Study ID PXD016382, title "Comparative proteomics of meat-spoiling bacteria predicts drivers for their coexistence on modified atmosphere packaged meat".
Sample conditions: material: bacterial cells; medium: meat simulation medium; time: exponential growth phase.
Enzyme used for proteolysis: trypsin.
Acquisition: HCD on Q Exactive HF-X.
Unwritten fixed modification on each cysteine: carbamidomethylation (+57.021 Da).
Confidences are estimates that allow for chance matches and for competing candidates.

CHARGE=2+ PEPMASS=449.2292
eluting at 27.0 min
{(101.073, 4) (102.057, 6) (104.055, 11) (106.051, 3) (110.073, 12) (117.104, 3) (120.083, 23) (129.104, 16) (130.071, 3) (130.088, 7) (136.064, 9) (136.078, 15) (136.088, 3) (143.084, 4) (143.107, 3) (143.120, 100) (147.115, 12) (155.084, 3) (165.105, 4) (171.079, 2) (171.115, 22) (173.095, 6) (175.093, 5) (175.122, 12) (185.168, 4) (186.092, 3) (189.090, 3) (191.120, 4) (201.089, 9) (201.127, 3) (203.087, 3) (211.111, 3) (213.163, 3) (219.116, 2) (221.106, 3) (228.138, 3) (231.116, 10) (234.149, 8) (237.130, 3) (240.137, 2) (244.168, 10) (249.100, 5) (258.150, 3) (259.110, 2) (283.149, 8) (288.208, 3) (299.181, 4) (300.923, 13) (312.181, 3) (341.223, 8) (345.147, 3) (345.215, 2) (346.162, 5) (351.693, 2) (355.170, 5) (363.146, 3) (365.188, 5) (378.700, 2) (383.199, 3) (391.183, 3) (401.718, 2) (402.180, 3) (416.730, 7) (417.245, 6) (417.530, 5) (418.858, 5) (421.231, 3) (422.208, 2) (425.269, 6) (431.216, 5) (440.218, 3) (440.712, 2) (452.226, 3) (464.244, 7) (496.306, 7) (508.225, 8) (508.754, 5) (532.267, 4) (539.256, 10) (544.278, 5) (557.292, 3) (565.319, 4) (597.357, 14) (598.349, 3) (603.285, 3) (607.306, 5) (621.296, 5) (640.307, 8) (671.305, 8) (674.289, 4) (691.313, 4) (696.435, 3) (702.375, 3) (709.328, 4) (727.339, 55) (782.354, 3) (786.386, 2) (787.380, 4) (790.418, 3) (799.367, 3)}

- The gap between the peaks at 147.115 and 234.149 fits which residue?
  gap=87.034; residue=serine (S); residue mass=87.032

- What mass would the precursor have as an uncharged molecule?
  The expression (m/z − 1.00728) × 2 evaluates to 896.444 Da.

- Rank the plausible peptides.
  GISTSSMSK, 0.99

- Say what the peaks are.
  104.055 = immonium M, 129.104 = y1-H2O, 130.088 = y1-NH3, 143.120 = a2, 147.115 = y1, 171.115 = b2, 234.149 = y2, 240.137 = b3-H2O, 258.150 = b3, 355.170 = y7-H2O^2, 365.188 = y3, 440.218 = precursor-H2O^2, 440.712 = precursor-NH3^2, 452.226 = y4, 539.256 = y5, 640.307 = y6, 709.328 = y7-H2O, 727.339 = y7